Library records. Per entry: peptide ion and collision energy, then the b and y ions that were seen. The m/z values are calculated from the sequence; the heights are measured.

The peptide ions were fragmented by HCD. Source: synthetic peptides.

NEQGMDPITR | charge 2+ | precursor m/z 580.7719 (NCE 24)
175.119 6 y(1)
244.093 45 b(2)
276.167 9 y(2)
372.151 31 b(3)
389.251 1 y(3)
429.173 10 b(4)
459.229 25 y(8)^2
486.303 63 y(4)
523.750 4 y(9)^2
560.213 5 b(5)
601.330 35 y(5)
675.240 7 b(6)
732.371 17 y(6)
789.392 100 y(7)
885.377 1 b(8)
917.451 63 y(8)
1046.494 1 y(9)

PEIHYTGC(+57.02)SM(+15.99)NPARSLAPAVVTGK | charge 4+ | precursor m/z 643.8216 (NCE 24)
147.113 6 y(1)
204.134 6 y(2)
227.103 13 b(2)
239.126 3 b(4)^2
305.182 10 y(3)
320.658 8 b(5)^2
336.208 100 y(7)^2
340.187 2 b(3)
371.182 21 b(6)^2
371.727 11 y(8)^2
399.693 7 b(7)^2
404.250 7 y(4)
422.922 3 y(13)^3
477.246 14 b(4)
479.708 10 b(8)^2
503.319 8 y(5)
523.224 6 b(9)^2
538.959 5 y(16)^3
544.242 10 b(14)^3
573.252 30 b(15)^3
574.356 12 y(6)
592.303 3 y(17)^3
596.742 6 b(10)^2
610.947 16 b(16)^3
633.880 43 y(13)^2
634.626 61 b(17)^3
640.309 40 b(5)
644.992 6 y(19)^3
653.763 20 b(11)^2
671.409 86 y(7)
690.656 4 b(19)^3
690.902 32 y(14)^2
699.347 14 y(20)^3
742.446 17 y(8)
764.419 13 y(15)^2
790.384 4 b(22)^3
807.935 16 y(16)^2
815.859 5 b(14)^2
825.742 6 y(23)^3
859.375 15 b(15)^2
887.951 5 y(17)^2
915.917 22 b(16)^2
951.435 50 b(17)^2
966.985 7 y(19)^2
1035.480 6 b(19)^2

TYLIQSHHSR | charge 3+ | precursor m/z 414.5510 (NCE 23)
175.119 3 y(1)
262.151 1 y(2)
265.118 15 b(2)
268.638 1 y(4)^2
312.154 1 y(5)^2
376.183 6 y(6)^2
378.202 3 b(3)
399.210 4 y(3)
432.725 26 y(7)^2
489.267 100 y(8)^2
536.269 3 y(4)
570.799 16 y(9)^2
623.301 4 y(5)
751.359 5 y(6)

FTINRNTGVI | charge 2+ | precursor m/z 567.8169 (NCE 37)
132.102 41 y(1)
231.170 11 y(2)
249.123 29 b(2)
424.225 1 b(7)^2
452.735 1 b(8)^2
476.250 1 b(4)
632.352 10 b(5)
659.383 9 y(6)
746.394 12 b(6)
773.426 55 y(7)
847.442 5 b(7)
886.510 72 y(8)
904.464 100 b(8)
987.558 28 y(9)
1003.532 20 b(9)

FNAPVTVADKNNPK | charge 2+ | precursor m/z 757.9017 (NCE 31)
147.113 2 y(1)
244.166 14 y(2)
262.119 64 b(2)
333.156 23 b(3)
358.208 4 y(3)
393.709 1 y(7)^2
430.208 3 b(4)
443.243 2 y(8)^2
472.251 6 y(4)
493.767 16 y(9)^2
529.277 4 b(5)
591.828 100 y(11)^2
600.346 18 y(5)
627.346 38 y(12)^2
630.325 2 b(6)
684.367 6 y(13)^2
715.373 13 y(6)
729.393 3 b(7)
786.410 39 y(7)
885.479 17 y(8)
986.527 38 y(9)
1085.595 11 y(10)
1157.595 1 b(11)
1182.648 40 y(11)
1253.685 7 y(12)
1271.638 3 b(12)

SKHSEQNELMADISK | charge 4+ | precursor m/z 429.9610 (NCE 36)
147.113 60 y(1)
216.134 30 b(2)
234.145 100 y(2)
347.229 43 y(3)
349.167 4 b(6)^2
406.188 26 b(7)^2
440.225 11 b(4)
462.256 27 y(4)
470.710 22 b(8)^2
527.252 4 b(9)^2
533.293 68 y(5)
569.268 10 b(5)
664.333 34 y(6)
697.326 15 b(6)
811.369 11 b(7)
940.412 9 b(8)

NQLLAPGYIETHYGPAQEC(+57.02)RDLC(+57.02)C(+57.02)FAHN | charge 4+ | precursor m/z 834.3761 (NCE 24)
243.109 100 b(2)
270.120 7 y(2)
341.157 2 y(3)
356.193 71 b(3)
469.277 22 b(4)
540.314 13 b(5)
648.256 2 y(5)
676.768 1 y(10)^2
712.293 2 y(17)^3
788.990 2 y(19)^3
889.364 10 y(14)^2
896.416 2 b(23)^3
900.046 2 y(22)^3
917.875 8 y(15)^2
921.371 2 y(7)
932.397 63 y(23)^3
956.076 33 y(24)^3
993.771 11 y(25)^3
999.406 5 y(16)^2
1031.465 8 y(26)^3
1067.936 5 y(17)^2
1118.459 5 y(18)^2
1182.981 2 y(19)^2
1398.092 3 y(23)^2

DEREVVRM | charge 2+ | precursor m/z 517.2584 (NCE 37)
150.058 7 y(1)
245.077 16 b(2)
395.224 23 y(6)^2
401.178 10 b(3)
405.228 9 y(3)
442.733 10 b(7)^2
459.745 100 y(7)^2
504.296 14 y(4)
530.221 8 b(4)
629.289 27 b(5)
633.339 26 y(5)
728.357 17 b(6)

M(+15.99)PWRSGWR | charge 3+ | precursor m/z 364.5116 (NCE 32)
175.119 45 y(1)
331.180 83 y(5)^2
361.198 23 y(2)
418.220 27 y(3)
424.220 59 y(6)^2
472.746 100 y(7)^2
505.252 37 y(4)
661.353 1 y(5)

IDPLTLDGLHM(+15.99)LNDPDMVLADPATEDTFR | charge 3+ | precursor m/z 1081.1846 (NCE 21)
175.119 2 y(1)
229.118 5 b(2)
322.187 2 y(2)
326.171 3 b(3)
423.235 3 y(3)
439.255 4 b(4)
468.725 12 y(8)^2
526.238 3 y(9)^2
538.262 4 y(4)
540.303 8 b(5)
618.299 8 y(11)^2
653.387 4 b(6)
667.305 4 y(5)
667.833 3 y(12)^2
725.374 1 b(13)^2
782.887 9 b(14)^2
825.435 3 b(8)
839.389 25 y(7)
839.393 25 y(15)^2
888.927 19 b(16)^2
896.907 4 y(16)^2
936.442 100 y(8)
953.928 2 y(17)^2
954.448 34 b(17)^2
1003.982 68 b(18)^2
1010.470 2 y(18)^2
1051.469 72 y(9)
1060.524 37 b(19)^2
1083.988 2 y(19)^2
1096.042 17 b(20)^2
1122.506 72 y(10)
1152.517 2 y(20)^2
1153.556 27 b(21)^2
1222.614 2 b(11)
1235.590 62 y(11)
1237.601 18 b(23)^2
1295.083 4 y(23)^2
1334.659 16 y(12)
1335.698 15 b(12)
1351.625 3 y(24)^2
1352.646 5 b(25)^2
1402.149 3 y(25)^2
1449.741 3 b(13)
1465.699 3 y(13)
1564.768 13 b(14)
1677.779 3 y(15)
1776.847 2 b(16)